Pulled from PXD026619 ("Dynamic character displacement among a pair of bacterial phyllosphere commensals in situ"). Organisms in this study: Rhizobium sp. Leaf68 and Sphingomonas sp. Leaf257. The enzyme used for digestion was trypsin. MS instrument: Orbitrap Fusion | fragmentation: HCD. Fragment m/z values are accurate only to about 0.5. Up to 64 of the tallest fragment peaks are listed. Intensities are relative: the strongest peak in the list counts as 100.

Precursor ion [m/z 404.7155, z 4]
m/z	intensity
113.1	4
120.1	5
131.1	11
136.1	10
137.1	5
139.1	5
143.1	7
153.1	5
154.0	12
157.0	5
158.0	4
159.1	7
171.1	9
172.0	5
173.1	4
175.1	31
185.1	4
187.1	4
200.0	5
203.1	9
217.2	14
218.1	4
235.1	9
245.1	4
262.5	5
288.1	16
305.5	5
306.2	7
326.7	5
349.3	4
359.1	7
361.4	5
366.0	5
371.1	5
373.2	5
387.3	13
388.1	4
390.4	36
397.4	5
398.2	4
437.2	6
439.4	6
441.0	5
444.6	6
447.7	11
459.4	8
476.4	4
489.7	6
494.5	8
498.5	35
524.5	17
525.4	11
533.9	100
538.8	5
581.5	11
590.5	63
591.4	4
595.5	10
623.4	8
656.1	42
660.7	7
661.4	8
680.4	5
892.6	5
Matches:
1) ASM[+15.9949]MLATDRVHVLR - 90%
2) ASMM[+15.9949]LATDRVHVLR - 5%
Molecular formula: C67H118N22O20S2
Theoretical neutral mass: 1614.8334 Da
Precursor error: -0.3 ppm
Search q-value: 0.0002
Observed mass: 1614.833 Da
Residues the ladder does not order: A1-S2, V12-L13
Annotation (top candidate):
  175.1 y1
  387.3 y3
  524.5 y4
  623.4 y5
  390.4 y6²⁺
  447.7 y7²⁺
  498.5 y8²⁺
  533.9 y9²⁺
  590.5 y10²⁺
  656.1 y11²⁺
  159.1 b2
  306.2 b3
  437.2 b4
  581.5 y10-H2O²⁺
  131.1 a2
  288.1 y2 or b3-H2O
  388.1 y3 13C